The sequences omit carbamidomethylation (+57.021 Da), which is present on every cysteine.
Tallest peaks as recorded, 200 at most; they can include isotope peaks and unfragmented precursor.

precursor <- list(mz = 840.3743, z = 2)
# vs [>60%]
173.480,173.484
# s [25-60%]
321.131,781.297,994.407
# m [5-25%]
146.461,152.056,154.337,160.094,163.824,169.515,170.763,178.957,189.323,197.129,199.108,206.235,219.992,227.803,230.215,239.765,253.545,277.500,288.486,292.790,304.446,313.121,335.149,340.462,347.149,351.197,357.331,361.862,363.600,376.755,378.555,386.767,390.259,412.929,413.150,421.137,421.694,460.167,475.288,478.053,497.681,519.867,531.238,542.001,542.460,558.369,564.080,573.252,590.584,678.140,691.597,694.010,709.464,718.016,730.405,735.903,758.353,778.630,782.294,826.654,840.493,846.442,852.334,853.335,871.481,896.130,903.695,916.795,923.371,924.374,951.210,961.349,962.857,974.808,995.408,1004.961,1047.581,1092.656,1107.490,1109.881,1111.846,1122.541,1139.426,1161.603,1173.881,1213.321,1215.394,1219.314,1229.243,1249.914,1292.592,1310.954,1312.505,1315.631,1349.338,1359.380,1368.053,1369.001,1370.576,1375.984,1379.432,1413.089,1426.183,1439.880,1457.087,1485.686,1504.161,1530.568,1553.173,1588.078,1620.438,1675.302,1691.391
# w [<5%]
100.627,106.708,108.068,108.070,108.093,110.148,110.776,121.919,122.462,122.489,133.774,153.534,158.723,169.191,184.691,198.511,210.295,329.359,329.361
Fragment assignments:
335.15 → y2 +CR
781.30 → y6
852.33 → y7 +A
923.37 → y8 +A
994.41 → y9 +A
1107.49 → y10 +L
573.25 → b5
197.13 → b2-H2O
782.29 → y6 iso1
853.34 → y7 iso1
924.37 → y8 iso1
995.41 → y9 iso1
Assignment: LTDDQLAAAAMEDCR (0.90)
Modified residues: only the fixed ones
Calculated monoisotopic mass: 1678.7291 Da
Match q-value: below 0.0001
Protein match: ADP-ribosylglycohydrolase (CHLRE_16g674700v5, A0A2K3CVH3)
Residues: 163-177
Measured neutral mass: 1678.734 Da

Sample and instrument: Species sampled: Chlamydomonas reinhardtii. Recorded for this sample: material: soluble secretome of mating gametes; extract: SDS-PAGE gel slice, tryptic digest. Digestion of the proteins employed trypsin. Instrument: Orbitrap Fusion (fragmentation by HCD).